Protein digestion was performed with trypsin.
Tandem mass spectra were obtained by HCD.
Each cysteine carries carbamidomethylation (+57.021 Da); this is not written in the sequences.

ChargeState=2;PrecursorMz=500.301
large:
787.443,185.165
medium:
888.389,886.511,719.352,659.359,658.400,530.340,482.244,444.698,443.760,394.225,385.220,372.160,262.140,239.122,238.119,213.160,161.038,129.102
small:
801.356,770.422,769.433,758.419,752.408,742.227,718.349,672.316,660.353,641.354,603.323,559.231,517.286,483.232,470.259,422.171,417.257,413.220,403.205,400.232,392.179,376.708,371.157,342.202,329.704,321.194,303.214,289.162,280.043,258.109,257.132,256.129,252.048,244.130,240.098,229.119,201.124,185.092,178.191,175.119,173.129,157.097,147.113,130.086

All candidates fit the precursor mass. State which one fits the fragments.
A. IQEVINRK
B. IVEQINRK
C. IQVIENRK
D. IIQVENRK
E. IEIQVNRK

Option: B; peptide: IVEQINRK. Matched fragment ions of the b and y series: 7 for A, 13 for B, 5 for C, 5 for D and 5 for E.

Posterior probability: 0.99
What each peak is: y1-H2O (129.10); y1-NH3 (130.09); y1 (147.11); a2 (185.17); b2 (213.16); VE internal (229.12); EQ-H2O internal (240.10); EQ internal (258.11); y2 (303.21); y5²⁺ (329.70); b3 (342.20); y6-H2O²⁺ (385.22); y6²⁺ (394.23); y3-NH3 (400.23); y3 (417.26); y7²⁺ (443.76); b4 (470.26); y4 (530.34); y5 (658.40); y6-H2O (769.43); y6-NH3 (770.42); y6 (787.44); y7 (886.51)
Probably mixed in: LSELHCDK [z=2] - b2 (201.12); y2 (262.14); y3 (422.17); y4 (559.23); y5 (672.32); y6 (801.36); y7 (888.39)